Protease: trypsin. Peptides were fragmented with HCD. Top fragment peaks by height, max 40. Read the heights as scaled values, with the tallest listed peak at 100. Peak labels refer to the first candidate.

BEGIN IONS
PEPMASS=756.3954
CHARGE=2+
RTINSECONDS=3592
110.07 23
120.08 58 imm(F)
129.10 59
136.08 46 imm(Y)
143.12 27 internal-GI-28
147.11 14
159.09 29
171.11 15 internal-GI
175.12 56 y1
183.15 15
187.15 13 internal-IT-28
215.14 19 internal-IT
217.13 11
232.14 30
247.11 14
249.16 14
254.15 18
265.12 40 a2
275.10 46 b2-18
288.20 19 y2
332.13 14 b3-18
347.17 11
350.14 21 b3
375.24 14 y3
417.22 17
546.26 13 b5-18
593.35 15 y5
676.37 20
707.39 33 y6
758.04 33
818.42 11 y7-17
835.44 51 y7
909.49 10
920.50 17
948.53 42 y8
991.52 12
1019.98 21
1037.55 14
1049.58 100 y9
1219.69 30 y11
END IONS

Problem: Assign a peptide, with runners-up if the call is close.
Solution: EYGITLQNFASIR
Probability correct: 0.99

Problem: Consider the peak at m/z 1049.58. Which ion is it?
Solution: The identity of the m/z 1049.58 peak is y9: the last 9 residues (TLQNFASIR), charge 1+.